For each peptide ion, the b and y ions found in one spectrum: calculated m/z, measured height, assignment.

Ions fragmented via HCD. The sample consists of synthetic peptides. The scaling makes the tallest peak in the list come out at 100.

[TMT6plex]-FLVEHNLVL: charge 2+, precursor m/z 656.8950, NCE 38
	231.170		1 [y2]
	377.239		3 [b1]
	428.250		63 [b5++]
	485.271		100 [b6++]
	490.323		7 [b2]
	541.813		13 [b7++]
	589.391		10 [b3]
	591.348		1 [b8++]
	718.434		40 [b4]
	855.493		4 [b5]
	969.536		1 [b6]

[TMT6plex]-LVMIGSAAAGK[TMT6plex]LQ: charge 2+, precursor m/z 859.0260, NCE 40
	147.076		4 [y1]
	343.254		100 [b1]
	442.323		82 [b2]
	573.363		69 [b3]
	617.418		7 [y3]
	674.440		20 [y4]
	686.447		20 [b4]
	729.449		9 [b11++]
	743.469		12 [b5]
	745.477		16 [y5]
	785.991		3 [b12++]
	816.514		9 [y6]
	830.501		13 [b6]
	887.551		6 [y7]
	901.538		10 [b7]
	972.575		10 [b8]
	974.583		5 [y8]
	1031.605		15 [y9]
	1043.612		6 [b9]
	1100.634		3 [b10]
	1144.689		7 [y10]
	1275.729		7 [y11]
	1374.798		4 [y12]

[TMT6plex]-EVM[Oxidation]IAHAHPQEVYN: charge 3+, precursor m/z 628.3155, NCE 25
	133.061		40 [y1]
	296.124		48 [y2]
	463.752		3 [b6++]
	499.271		4 [b7++]
	567.800		24 [b8++]
	605.317		3 [b3]
	680.356		8 [b10++]
	718.401		2 [b4]
	744.877		38 [b11++]
	749.346		4 [y6]
	789.438		2 [b5]
	794.411		100 [b12++]
	875.943		34 [b13++]
	997.534		1 [b7]
	1094.501		1 [y9]
	1134.593		3 [b8]

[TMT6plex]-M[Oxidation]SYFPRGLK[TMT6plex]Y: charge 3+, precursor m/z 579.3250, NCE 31
	182.081		8 [y1]
	377.206		6 [b1]
	464.238		9 [b2]
	481.803		21 [y6++]
	514.265		19 [b6++]
	539.339		26 [y2]
	555.337		11 [y7++]
	599.318		4 [b8++]
	627.301		36 [b3]
	636.869		100 [y8++]
	652.423		10 [y3]
	680.385		89 [y9++]
	709.445		72 [y4]
	774.369		33 [b4]

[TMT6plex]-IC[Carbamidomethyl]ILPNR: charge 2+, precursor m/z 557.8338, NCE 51
	175.119		59 [y1]
	289.162		3 [y2]
	343.254		56 [b1]
	386.215		26 [y3]
	499.299		7 [y4]
	503.285		100 [b2]
	612.383		3 [y5]
	616.369		18 [b3]
	729.453		3 [b4]
	772.413		3 [y6]

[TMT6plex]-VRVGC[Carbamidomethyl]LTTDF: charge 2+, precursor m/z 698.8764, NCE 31
	166.086		6 [y1]
	281.113		6 [y2]
	329.239		1 [b1]
	382.161		1 [y3]
	401.234		3 [b5++]
	457.776		3 [b6++]
	485.340		2 [b2]
	508.300		11 [b7++]
	558.823		12 [b8++]
	616.337		100 [b9++]
	801.460		2 [b5]
	914.544		5 [b6]
	1015.592		6 [b7]
	1068.514		3 [y9]
	1116.640		2 [b8]
	1231.667		4 [b9]

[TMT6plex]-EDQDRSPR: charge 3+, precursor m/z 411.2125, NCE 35
	175.119		69 [y1]
	258.156		73 [y4++]
	272.172		45 [y2]
	359.204		66 [y3]
	379.699		66 [y6++]
	437.212		38 [y7++]
	474.240		100 [b2]
	480.733		15 [b6++]
	602.298		12 [b3]
	717.325		27 [b4]

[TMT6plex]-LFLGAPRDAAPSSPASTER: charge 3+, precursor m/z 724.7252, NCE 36
	175.119		97 [y1]
	304.162		5 [y2]
	330.669		4 [y6++]
	343.254		52 [b1]
	466.228		21 [y9++]
	490.323		34 [b2]
	492.241		7 [y4]
	492.813		15 [b7++]
	550.327		36 [b8++]
	563.278		7 [y5]
	585.845		12 [b9++]
	603.407		23 [b3]
	621.364		36 [b10++]
	660.331		21 [y6]
	713.406		18 [b12++]
	721.355		19 [y14++]
	731.465		82 [b5]
	747.363		15 [y7]
	756.922		60 [b13++]
	785.384		26 [y16++]
	834.395		23 [y8]
	840.967		32 [b15++]
	841.926		43 [y17++]
	884.483		21 [b16++]
	915.461		80 [y18++]
	931.448		100 [y9]
	935.007		8 [b17++]
	999.528		43 [b18++]
	1002.485		27 [y10]
	1073.522		43 [y11]
	1188.549		23 [y12]
	1241.720		6 [b10]

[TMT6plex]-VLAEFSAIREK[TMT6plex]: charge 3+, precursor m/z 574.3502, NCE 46
	253.163		7 [y2++]
	329.239		71 [b1]
	376.276		47 [y1]
	387.755		4 [y4++]
	442.323		56 [b2]
	466.790		3 [y6++]
	505.318		47 [y2]
	513.360		61 [b3]
	540.324		15 [y7++]
	604.845		3 [y8++]
	640.364		9 [y9++]
	642.402		100 [b4]
	661.419		4 [y3]
	696.906		20 [y10++]
	789.471		30 [b5]
	845.541		4 [y5]
	876.503		21 [b6]
	932.573		10 [y6]
	947.540		9 [b7]
	1079.641		16 [y7]
	1208.684		12 [y8]
	1279.721		12 [y9]
	1392.805		17 [y10]

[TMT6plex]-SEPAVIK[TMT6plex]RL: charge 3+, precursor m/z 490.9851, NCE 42
	132.102		1 [y1]
	288.203		6 [y2]
	317.202		25 [b1]
	323.234		2 [y3++]
	429.310		2 [y5++]
	446.245		100 [b2]
	464.829		2 [y6++]
	513.355		36 [y7++]
	543.298		10 [b3]
	592.376		15 [b7++]
	614.335		71 [b4]
	645.461		5 [y3]
	713.403		28 [b5]
	826.487		7 [b6]
	928.651		2 [y6]
	1025.703		6 [y7]